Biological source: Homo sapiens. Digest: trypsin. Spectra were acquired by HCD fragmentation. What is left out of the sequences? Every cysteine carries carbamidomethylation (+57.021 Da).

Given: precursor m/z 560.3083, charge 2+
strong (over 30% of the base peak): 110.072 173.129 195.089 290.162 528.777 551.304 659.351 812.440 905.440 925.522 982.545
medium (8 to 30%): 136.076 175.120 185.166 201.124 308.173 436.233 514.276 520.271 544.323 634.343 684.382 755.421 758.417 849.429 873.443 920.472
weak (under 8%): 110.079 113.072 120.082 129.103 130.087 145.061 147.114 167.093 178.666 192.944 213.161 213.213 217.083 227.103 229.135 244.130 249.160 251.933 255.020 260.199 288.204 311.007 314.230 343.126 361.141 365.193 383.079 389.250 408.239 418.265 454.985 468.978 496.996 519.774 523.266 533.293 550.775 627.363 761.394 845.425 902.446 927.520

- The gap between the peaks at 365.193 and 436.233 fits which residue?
  The spacing comes out at 71.040. That corresponds to alanine (A), residue mass 71.037.

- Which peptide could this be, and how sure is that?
  HGLGAGLGGPGAR
Confidence: firm

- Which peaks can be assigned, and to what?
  [(175.120, "y1 +R"), (514.276, "y6"), (627.363, "y7 +L"), (684.382, "y8 +G"), (755.421, "y9 +A"), (812.440, "y10 +G"), (925.522, "y11 +L"), (982.545, "y12 +G"), (195.089, "b2 +HG"), (308.173, "b3 +L"), (365.193, "b4 +G"), (436.233, "b5 +A"), (290.162, "b3-H2O"), (167.093, "a2"), (408.239, "a5"), (551.304, "precursor-H2O^2"), (110.072, "imm H")]

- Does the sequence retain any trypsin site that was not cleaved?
  Missed sites: 0.

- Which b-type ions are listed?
  b2, b3, b4 and b5.